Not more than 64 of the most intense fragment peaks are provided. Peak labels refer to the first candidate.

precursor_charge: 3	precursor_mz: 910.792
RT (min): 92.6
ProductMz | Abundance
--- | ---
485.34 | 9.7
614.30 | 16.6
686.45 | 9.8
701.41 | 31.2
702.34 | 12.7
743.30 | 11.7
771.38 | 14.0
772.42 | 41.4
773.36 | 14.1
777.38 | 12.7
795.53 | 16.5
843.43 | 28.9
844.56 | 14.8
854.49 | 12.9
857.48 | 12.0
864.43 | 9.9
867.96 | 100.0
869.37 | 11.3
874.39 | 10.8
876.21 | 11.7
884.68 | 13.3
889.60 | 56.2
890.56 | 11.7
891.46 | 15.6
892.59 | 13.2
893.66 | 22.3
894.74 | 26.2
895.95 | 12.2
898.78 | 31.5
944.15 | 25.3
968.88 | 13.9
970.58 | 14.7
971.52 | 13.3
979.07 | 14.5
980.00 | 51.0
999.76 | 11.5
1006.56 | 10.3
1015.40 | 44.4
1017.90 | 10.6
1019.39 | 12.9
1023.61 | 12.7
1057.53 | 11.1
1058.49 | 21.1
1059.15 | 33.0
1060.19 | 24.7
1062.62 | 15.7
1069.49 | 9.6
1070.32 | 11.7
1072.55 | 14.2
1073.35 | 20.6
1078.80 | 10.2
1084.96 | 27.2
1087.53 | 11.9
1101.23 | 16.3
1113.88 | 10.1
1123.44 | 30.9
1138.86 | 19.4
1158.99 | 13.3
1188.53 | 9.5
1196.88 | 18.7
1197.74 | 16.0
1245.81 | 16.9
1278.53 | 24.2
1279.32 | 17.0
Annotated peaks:
| m/z | ion |
|---|---|
| 485.34 | y3 or b5 |
| 614.30 | y4 |
| 701.41 | y5 |
| 702.34 | y5 M+1 |
| 772.42 | y6 |
| 773.36 | y6 M+1 |
| 843.43 | y7 |
| 844.56 | y7 M+1 |
| 980.00 | b19++ |
| 1015.40 | b20++ |
| 1057.53 | y9 |
| 1059.15 | b21++ |
| 1123.44 | y20++ or b22++ |
| 1188.53 | y10 |
First choice: TAIQAAGYPDK[Carboxymethyl]VVIGMDVAASEFYR
Probability: 0.35

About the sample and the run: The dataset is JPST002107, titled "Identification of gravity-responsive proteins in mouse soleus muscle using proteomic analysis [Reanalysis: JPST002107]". The sample under study is from Mus musculus. Protease: trypsin. Fragmentation was carried out by CID, with LTQ Orbitrap Elite as the instrument. The fragment scans are low resolution (about ±0.5 m/z).